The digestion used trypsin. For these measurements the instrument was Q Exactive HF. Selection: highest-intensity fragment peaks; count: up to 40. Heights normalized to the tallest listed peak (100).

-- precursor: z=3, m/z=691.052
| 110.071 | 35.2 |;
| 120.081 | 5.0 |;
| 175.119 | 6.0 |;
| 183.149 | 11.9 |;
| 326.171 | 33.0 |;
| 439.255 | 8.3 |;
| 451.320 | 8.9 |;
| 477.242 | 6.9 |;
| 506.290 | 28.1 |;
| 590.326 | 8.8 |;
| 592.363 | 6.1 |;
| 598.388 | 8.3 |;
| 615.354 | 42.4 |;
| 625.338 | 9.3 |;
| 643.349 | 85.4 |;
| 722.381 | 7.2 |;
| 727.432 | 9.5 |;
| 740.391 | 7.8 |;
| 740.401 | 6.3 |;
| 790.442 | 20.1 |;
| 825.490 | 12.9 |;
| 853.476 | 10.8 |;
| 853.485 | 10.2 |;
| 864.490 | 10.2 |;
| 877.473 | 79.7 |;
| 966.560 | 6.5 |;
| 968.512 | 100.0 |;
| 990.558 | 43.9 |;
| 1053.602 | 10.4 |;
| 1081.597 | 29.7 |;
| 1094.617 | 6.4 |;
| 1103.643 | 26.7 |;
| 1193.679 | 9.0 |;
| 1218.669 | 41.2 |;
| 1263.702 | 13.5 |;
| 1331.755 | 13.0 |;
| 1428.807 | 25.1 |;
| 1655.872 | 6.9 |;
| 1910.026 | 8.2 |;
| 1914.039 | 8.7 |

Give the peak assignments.
175.119 -> y1 +R, 477.242 -> y5, 590.326 -> y6 +L, 790.442 -> y8 +VT, 877.473 -> y9 +S, 990.558 -> y10 +L, 1103.643 -> y11 +L, 1218.669 -> y12 +D, 1331.755 -> y13 +L, 1428.807 -> y14 +P, 506.290 -> b3 +[TMTpro]-GGS, 643.349 -> b4 +H, 740.401 -> b5 +P, 853.485 -> b6 +L, 968.512 -> b7 +D, 1081.597 -> b8 +L, 625.338 -> b4-H2O, 1263.702 -> b10-H2O, 615.354 -> a4, 825.490 -> a6, 1053.602 -> a8, 326.171 -> int. PLD, 439.255 -> int. PLDL, 110.071 -> immonium H

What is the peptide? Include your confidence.
[TMTpro]-GGSHPLDLLSVTLASGSR, high, 99%

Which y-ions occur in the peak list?
y1, y5, y6, y8, y9, y10, y11, y12, y13 and y14.

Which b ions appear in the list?
b3, b4, b5, b6, b7 and b8.